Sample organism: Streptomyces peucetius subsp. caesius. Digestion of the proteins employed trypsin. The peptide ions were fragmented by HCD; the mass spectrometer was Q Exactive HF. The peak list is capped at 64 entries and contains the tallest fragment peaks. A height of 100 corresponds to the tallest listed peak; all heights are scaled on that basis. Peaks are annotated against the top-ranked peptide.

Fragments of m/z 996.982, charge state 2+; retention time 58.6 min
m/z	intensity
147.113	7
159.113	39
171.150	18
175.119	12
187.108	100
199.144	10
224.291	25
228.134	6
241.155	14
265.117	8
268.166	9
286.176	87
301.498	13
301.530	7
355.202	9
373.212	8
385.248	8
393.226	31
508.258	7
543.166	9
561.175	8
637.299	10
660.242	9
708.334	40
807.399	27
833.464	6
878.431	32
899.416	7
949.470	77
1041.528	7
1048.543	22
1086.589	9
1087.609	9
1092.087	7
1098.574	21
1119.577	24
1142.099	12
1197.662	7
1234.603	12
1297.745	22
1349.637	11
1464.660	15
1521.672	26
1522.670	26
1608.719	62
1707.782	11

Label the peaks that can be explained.
y1 at 175.119; y3 at 393.226; y4 at 508.258; y5 at 637.299; y6 at 708.334; y7 at 807.399; y8 at 878.431; y9 at 949.470; y10 at 1048.543; y11 at 1119.577; y12 at 1234.603; y13 at 1349.637; y14 at 1464.660; y15 at 1521.672; y16 at 1608.719; y17 at 1707.782; b2 at 187.108; b3 at 286.176; b4 at 385.248; b3-H2O at 268.166; a2 at 159.113; int. VV-CO at 171.150; int. VV at 199.144; y15 13C at 1522.670

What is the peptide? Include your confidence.
SVVVSGDDDAVAAVAEDFAR
Conf.: 99%